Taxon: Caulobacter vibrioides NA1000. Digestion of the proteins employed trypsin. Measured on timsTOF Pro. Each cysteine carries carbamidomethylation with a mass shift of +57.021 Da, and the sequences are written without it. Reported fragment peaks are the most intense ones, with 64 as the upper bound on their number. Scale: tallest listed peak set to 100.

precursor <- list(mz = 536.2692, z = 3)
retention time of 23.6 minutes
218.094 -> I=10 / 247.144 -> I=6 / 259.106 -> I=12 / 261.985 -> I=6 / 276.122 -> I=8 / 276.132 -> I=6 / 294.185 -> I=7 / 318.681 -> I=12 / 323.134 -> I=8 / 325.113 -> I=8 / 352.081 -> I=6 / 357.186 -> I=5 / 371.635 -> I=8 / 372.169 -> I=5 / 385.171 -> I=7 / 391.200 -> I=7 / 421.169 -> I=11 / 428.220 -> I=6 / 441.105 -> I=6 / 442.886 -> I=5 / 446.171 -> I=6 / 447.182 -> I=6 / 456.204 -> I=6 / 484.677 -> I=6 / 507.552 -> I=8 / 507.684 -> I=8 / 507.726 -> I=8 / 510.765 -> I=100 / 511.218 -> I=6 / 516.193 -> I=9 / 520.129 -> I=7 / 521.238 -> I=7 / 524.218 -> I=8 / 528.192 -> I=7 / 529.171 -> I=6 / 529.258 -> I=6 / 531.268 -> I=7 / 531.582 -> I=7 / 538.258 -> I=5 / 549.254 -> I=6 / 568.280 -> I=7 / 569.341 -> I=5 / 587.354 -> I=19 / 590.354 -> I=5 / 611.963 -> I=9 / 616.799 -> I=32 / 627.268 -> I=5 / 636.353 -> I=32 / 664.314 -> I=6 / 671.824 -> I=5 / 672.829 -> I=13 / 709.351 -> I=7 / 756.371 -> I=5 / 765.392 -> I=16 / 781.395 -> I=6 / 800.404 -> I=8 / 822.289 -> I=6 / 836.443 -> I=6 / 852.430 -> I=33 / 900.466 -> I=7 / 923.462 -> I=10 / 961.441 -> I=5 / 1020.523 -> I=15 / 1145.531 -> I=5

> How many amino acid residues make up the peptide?
The peptide has 14 residues.

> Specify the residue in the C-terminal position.
R, arginine.

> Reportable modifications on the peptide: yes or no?
No, none.

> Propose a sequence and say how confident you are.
{"VFQPDPASEPNIHR": "99%"}

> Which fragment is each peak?
ion	m/z
y(9) 2+	510.765
y(7)	852.430
y(5)	636.353
y(11) 2+	616.799
y(6)	765.392
y(9)	1020.523
y(5) 2+	318.681
y(8)	923.462
int. PASE	385.171
y(10) 2+	568.280
b(2)	247.144
int. FQ	276.132
y(12)-H2O 2+	671.824
b(3)-H2O	357.186

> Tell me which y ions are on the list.
y5, y6, y7, y8, y9, y10 and y11.

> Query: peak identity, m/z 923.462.
The signal at m/z 923.462 is annotated y(8): the last 8 residues (ASEPNIHR), charge 1+.